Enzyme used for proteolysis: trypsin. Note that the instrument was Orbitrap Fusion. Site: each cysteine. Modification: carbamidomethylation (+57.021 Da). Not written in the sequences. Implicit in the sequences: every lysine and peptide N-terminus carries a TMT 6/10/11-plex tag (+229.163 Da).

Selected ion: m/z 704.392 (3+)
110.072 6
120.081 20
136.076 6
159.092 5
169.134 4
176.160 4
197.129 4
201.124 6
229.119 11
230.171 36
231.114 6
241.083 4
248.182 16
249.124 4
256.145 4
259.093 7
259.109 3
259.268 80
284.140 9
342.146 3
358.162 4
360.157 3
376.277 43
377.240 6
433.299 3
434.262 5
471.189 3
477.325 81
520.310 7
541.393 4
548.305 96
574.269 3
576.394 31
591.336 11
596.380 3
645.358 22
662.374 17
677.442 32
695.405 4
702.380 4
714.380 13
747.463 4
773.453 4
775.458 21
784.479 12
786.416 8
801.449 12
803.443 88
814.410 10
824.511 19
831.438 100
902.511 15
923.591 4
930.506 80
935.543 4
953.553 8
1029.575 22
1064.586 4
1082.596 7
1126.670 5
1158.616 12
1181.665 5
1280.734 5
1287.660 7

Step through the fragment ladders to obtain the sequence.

Precursor: m/z 704.392; charge: 3+; neutral mass: 2110.154 Da.

y ions, from the C-terminus, starting at water plus a proton (19.018):
y1 376.277: +357.259 = K(+229.16)
y2 477.325: +101.048 = T
y3 576.394: +99.069 = V
y4 677.442: +101.048 = T
y5 824.511: +147.069 = F
y6 953.553: +129.042 = E
y7 1082.596: +129.043 = E
y8 1181.665: +99.069 = V
y9 1280.734: +99.069 = V
What remains between the final y ion and the whole peptide (MH+)? 830.43 = residues left unassigned

b ladder from the N-terminus, baseline proton = 1.007:
b1 377.240: +376.233 = F with the terminal +229.16
b2 434.262: +57.022 = G
b3 548.305: +114.043 = N
b4 645.358: +97.053 = P
b5 831.438: +186.080 = W
b6 930.506: +99.068 = V
b7 1029.575: +99.069 = V
b8 1158.616: +129.041 = E
b9 1287.660: +129.044 = E

The spectrum is assigned to FGNPWVVEEFTVTK, calculated mass 2110.150 Da.

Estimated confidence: almost certain
Labelled peaks:
- y1, 376.28
- y2, 477.33
- y3, 576.39
- y4, 677.44
- y5, 824.51
- y6, 953.55
- y7, 1082.60
- y8, 1181.67
- y8++, 591.34
- y9, 1280.73
- b1, 377.24
- b2, 434.26
- b3, 548.31
- b4, 645.36
- b5, 831.44
- b6, 930.51
- b7, 1029.58
- b8, 1158.62
- b9, 1287.66
- y6-H2O, 935.54
- y7-H2O, 1064.59
- b5-NH3, 814.41
- a3, 520.31
- a5, 803.44
- a6, 902.51
- internal-TV, 201.12
- internal-VE, 229.12
- internal-FT-H2O, 231.11
- internal-EE-H2O, 241.08
- internal-FT, 249.12
- internal-PW-CO, 256.15
- internal-EE, 259.09
- internal-PW, 284.14
- internal-VEE, 358.16
- F immonium, 120.08
- W immonium, 159.09
- cleaved tag, 230.17